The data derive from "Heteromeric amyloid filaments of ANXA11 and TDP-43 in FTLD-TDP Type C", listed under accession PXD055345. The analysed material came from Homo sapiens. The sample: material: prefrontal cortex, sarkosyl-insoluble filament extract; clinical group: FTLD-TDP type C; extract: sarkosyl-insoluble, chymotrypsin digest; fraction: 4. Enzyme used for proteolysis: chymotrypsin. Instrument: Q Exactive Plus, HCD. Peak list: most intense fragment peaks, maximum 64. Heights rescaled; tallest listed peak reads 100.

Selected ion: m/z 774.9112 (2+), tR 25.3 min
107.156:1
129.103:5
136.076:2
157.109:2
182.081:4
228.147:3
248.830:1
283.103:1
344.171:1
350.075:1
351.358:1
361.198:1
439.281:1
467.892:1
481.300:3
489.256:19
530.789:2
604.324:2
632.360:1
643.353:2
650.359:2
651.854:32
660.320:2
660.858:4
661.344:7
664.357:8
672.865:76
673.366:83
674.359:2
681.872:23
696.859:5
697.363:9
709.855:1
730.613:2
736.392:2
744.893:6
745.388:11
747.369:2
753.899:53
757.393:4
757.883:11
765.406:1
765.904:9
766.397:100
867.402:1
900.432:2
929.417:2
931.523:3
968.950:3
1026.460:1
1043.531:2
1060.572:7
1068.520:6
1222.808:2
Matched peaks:
361.20 → y2 +RW
489.26 → y3 +Q
900.43 → y8
1068.52 → y10 +PA
661.34 → y12++ +PR
696.86 → y13++ +A
228.15 → b2 +RA
481.30 → b4 +PR
931.52 → b10
1060.57 → b11 +E
530.79 → b11++
672.87 → b13++ +QR
344.17 → y2-NH3
632.36 → b6-NH3
1043.53 → b11-NH3
664.36 → b13-NH3++
765.90 → p-H2O++
766.40 → p-NH3++
673.37 → b13++ isotope
697.36 → y13++ isotope
Peptide: RAPRPAPGGAEQRW, probability 0.99
Mods: none; Formula: C67H105N25O18; Calculated mass: 1547.8069 Da; Explained intensity: 65%; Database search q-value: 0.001; Protein: Endonuclease domain-containing 1 protein (ENDOD1, O94919); Species: Homo sapiens; Neutral mass: 1547.808 Da